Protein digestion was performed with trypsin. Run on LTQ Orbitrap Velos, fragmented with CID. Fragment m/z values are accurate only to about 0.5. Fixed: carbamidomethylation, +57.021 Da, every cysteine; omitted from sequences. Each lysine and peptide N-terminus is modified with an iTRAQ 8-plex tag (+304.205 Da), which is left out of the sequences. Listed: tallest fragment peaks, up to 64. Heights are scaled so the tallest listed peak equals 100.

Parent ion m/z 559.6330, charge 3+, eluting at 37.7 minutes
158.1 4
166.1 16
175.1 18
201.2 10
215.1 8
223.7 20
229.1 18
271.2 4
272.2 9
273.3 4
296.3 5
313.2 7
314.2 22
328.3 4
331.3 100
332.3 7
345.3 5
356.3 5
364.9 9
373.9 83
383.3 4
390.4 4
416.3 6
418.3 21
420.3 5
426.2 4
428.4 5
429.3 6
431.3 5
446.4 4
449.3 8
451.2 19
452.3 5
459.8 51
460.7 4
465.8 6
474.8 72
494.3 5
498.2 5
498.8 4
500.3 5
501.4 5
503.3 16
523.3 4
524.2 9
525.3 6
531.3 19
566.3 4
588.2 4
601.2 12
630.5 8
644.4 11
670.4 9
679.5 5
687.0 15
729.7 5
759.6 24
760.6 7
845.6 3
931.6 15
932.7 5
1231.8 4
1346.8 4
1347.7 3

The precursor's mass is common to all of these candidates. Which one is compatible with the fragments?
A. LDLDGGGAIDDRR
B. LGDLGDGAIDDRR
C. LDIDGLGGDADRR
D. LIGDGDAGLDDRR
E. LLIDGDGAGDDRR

E, peptide LLIDGDGAGDDRR.

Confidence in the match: confident, 99%
Fragment ions: y1-NH3 158.1, y2++ 166.1, y1 175.1, y3++ 223.7, y2-H2O 313.2, y2-NH3 314.2, y2 331.3, y7-H2O++ 364.9, y7++ 373.9, a1 390.4, b1 418.3, y3-NH3 429.3, y8++ 431.3, y3 446.4, y9-NH3++ or y9-H2O++ 451.2, y9++ 459.8, b2 531.3, y12++ 630.5, b3 644.4, b4 759.6, b4 iso1 760.6, b6 931.6, b6 iso1 932.7, b10 1231.8, b11 1346.8, b11 iso1 1347.7